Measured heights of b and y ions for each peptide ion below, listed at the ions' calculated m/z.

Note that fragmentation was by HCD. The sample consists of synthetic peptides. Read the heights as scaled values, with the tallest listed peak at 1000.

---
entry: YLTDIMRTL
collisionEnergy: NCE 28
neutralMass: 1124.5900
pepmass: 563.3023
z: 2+
mz_values: [132.102,233.150,277.155,378.202,389.251,425.229,481.771,493.229,497.755,520.291,606.313,633.375,748.402,849.450,962.534]
intensity_values: [20,10,240,50,50,20,20,50,20,160,20,150,200,1000,80]
ann: ["y1","y2","b2","b3","y3","y7²⁺","y8²⁺","b4","b8²⁺","y4","b5","y5","y6","y7","y8"]

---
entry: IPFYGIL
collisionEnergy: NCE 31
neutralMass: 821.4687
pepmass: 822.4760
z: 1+
mz_values: [211.144,245.186,358.213,521.276,578.297,691.381,709.392]
intensity_values: [540,160,510,280,1000,240,580]
ann: ["b2","y2","b3","b4","b5","b6","y6"]

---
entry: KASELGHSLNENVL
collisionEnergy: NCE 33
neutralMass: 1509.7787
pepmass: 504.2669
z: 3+
mz_values: [132.102,200.139,231.170,287.171,362.193,405.709,416.214,462.251,519.272,529.298,583.794,586.320,640.815,690.349,723.378,810.410,923.495,1037.537,1166.580,1280.623]
intensity_values: [1000,90,110,30,60,200,110,120,630,60,860,40,830,90,100,50,80,20,20,20]
ann: ["y1","b2","y2","b3","b7²⁺","b8²⁺","b4","b9²⁺","b10²⁺","b5","b11²⁺","b6","b12²⁺","b13²⁺","b7","b8","b9","b10","b11","b12"]

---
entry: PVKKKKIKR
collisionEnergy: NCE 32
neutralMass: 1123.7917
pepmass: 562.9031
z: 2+
mz_values: [175.119,197.128,303.214,325.223,400.795,416.298,453.318,464.843,514.377,544.393,581.413,672.488,800.583,822.592,928.678,950.687,1027.746]
intensity_values: [480,260,70,110,90,140,90,1000,330,280,50,770,680,80,490,90,50]
ann: ["y1","b2","y2","b3","y6²⁺","y3","b4","y7²⁺","y8²⁺","y4","b5","y5","y6","b7","y7","b8","y8"]

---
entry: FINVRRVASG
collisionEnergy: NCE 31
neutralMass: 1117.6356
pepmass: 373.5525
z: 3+
mz_values: [163.071,372.727,429.749,486.291,489.278]
intensity_values: [40,30,620,1000,10]
ann: ["y2","y7²⁺","y8²⁺","y9²⁺","y5"]

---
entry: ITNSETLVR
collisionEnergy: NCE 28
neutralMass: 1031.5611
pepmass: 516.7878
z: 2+
mz_values: [175.119,215.139,274.187,329.182,387.271,409.722,416.214,460.246,488.319,617.362,704.394,818.437,919.484]
intensity_values: [110,290,40,10,50,20,20,120,190,190,370,1000,470]
ann: ["y1","b2","y2","b3","y3","y7²⁺","b4","y8²⁺","y4","y5","y6","y7","y8"]

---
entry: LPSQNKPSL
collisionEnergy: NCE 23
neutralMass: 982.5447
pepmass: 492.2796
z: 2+
mz_values: [132.102,211.144,219.134,298.176,316.187,383.216,387.211,426.732,435.738,444.282,540.278,558.325,668.373,686.383,773.415,870.468]
intensity_values: [20,80,10,10,70,20,40,50,1000,20,10,50,50,30,220,120]
ann: ["y1","b2","y2","b3","y3","b7²⁺","y7²⁺","b8²⁺","y8²⁺","y4","b5","y5","b6","y6","y7","y8"]

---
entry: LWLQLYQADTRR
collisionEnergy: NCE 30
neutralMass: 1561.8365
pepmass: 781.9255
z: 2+
mz_values: [175.119,300.171,413.255,432.268,455.230,541.313,547.295,575.802,632.344,654.397,725.383,746.390,817.461,909.454,1022.538,1131.583,1150.596,1263.680,1388.732]
intensity_values: [570,930,190,1000,50,260,80,160,660,240,350,160,60,170,170,150,180,50,220]
ann: ["y1","b2","b3","y3","y7²⁺","b4","y4","y9²⁺","y10²⁺","b5","y11²⁺","y6","b6","y7","y8","b9","y9","y10","b11"]